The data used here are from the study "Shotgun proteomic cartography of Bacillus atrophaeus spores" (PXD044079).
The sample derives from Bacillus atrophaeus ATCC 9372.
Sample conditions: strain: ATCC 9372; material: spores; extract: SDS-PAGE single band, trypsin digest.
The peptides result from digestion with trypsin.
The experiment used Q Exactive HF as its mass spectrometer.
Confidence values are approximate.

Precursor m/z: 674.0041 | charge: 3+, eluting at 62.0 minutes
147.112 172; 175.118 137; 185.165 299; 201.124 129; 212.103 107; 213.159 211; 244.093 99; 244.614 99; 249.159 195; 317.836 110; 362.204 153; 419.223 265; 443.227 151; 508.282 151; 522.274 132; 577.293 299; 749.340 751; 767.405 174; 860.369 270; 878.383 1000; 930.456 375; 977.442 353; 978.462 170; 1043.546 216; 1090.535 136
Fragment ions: 147.112 is y1 +K, 362.204 is y4 +GSA, 419.223 is y5 +G, 577.293 is y7 +SA, 749.340 is y9 +GD, 878.383 is y10 +E, 977.442 is y11 +V, 1090.535 is y12 +L, 212.103 is b2 +NP, 767.405 is b7, 930.456 is b8 +Y, 1043.546 is b9 +L, 522.274 is b9++, 201.124 is y2-NH3, 860.369 is y10-H2O, 185.165 is internal-LV-CO, 213.159 is internal-LV, 244.093 is internal-NE, 443.227 is internal-AKNE
Matches:
1. NPAKNELYLVEGDSAGGSAK: 99%
Chemical formula: C86H138N24O32 | Monoisotopic mass: 2018.9909 Da | Observed mass: 2018.990 Da | Order not fixed by the main ion series: N1-P2, A3-L7, G12-D13, S14-A15, G17-A19